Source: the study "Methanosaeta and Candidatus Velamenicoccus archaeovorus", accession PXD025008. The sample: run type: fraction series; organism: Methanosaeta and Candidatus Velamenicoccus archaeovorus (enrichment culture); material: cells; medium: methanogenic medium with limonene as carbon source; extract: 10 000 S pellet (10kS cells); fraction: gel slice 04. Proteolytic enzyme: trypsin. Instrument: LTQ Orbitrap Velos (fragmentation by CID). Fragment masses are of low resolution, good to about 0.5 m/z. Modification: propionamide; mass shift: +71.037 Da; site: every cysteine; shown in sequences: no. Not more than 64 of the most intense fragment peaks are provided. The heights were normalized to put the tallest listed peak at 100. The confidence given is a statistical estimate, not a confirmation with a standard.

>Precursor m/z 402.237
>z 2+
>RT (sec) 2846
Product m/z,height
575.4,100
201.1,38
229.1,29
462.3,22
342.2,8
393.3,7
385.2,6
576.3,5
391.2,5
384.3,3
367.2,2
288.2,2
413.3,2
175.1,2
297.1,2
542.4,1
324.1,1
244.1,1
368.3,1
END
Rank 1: DIIAFPK
Certainty: high
PTMs: none
Bond coverage: 4 of 6
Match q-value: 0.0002
Residues the ladder does not order: D1-I2, P6-K7
Assigned peaks:
201.1: a_2
229.1: b_2
244.1: y_2
288.2: y_5^2
324.1: b_3-H2O
342.2: b_3
385.2: a_4
391.2: y_3
393.3: precursor-H2O^2
413.3: b_4
462.3: y_4
575.4: y_5
576.3: y_5 M+1